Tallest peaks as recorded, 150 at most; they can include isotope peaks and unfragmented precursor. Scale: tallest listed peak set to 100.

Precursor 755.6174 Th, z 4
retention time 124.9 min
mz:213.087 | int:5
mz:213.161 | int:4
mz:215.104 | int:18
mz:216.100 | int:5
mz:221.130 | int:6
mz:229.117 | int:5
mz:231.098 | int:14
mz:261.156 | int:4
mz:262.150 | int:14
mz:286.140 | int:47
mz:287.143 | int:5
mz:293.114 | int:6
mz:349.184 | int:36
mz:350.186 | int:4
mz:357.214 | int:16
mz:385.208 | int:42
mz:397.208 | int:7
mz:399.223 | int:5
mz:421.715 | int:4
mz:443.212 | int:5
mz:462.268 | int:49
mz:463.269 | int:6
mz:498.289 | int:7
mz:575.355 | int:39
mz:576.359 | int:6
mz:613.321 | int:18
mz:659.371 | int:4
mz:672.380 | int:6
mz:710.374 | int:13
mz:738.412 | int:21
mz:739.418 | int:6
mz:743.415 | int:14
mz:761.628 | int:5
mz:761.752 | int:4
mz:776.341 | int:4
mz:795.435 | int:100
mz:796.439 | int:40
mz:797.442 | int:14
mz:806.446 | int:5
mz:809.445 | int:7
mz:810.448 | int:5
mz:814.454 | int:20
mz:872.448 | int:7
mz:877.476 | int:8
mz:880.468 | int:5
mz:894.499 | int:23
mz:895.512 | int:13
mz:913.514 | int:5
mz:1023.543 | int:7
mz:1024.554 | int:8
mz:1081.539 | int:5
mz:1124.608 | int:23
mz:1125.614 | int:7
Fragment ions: 262.150 -> y_2 +SR | 349.184 -> y_3 +S | 462.268 -> y_4 +L | 575.355 -> y_5 +L | 738.412 -> y_6 +Y | 795.435 -> y_7 +G | 894.499 -> y_8 +V | 1023.543 -> y_9 +E | 1124.608 -> y_10 +T | 286.140 -> b_3 +AVD | 385.208 -> b_4 +V | 498.289 -> b_5 +I | 613.321 -> b_6 +D | 710.374 -> b_7 +P | 809.445 -> b_8 +V | 880.468 -> b_9 +A | 877.476 -> y_8-NH3 | 357.214 -> a_4 | 213.087 -> int(DP) | 213.161 -> int(VI) | 215.104 -> int(VD) | 216.100 -> int(NT) | 229.117 -> int(ID) | 231.098 -> int(TE) | 293.114 -> int(YE) | 397.208 -> int(PVAE) | 443.212 -> int(DVID) | 287.143 -> b_3 13C | 350.186 -> y_3 13C | 463.269 -> y_4 13C | 576.359 -> y_5 13C | 739.418 -> y_6 13C | 796.439 -> y_7 13C | 797.442 -> y_7 13C2 | 810.448 -> b_8 13C | 1024.554 -> y_9 13C | 1125.614 -> y_10 13C
Peptide call: AVDVIDPVAESYEYNTETEVGYLLSSR [99%]
Molecular formula: C133H203N31O49
Theoretical neutral mass: 3018.4346 Da
Mass error: +2.0 ppm
Explained intensity: 85%
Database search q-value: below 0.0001
Protein match: DUF481 domain-containing protein (Pden_1551, A1B2A7)
Species: Paracoccus denitrificans
Precursor neutral mass: 3018.440 Da
Stretches of unproven order: A1-D3, E10-E17, S26-R27

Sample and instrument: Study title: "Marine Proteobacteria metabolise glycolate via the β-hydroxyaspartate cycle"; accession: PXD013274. Taxon: Paracoccus denitrificans PD1222. Mid-exponential cells in minimal medium with succinate or glycolate; SDS lysis with heat and sonication, TCEP reduction, iodoacetamide alkylation, SP3 cleanup, trypsin digestion, C18 desalting; LC-MS/MS on Q Exactive. The sample: strain: PD1222; material: cells; time: mid-exponential phase; extract: SDS lysate, tryptic peptides (SP3). The protein sample was treated with trypsin for digestion. MS used: Q Exactive.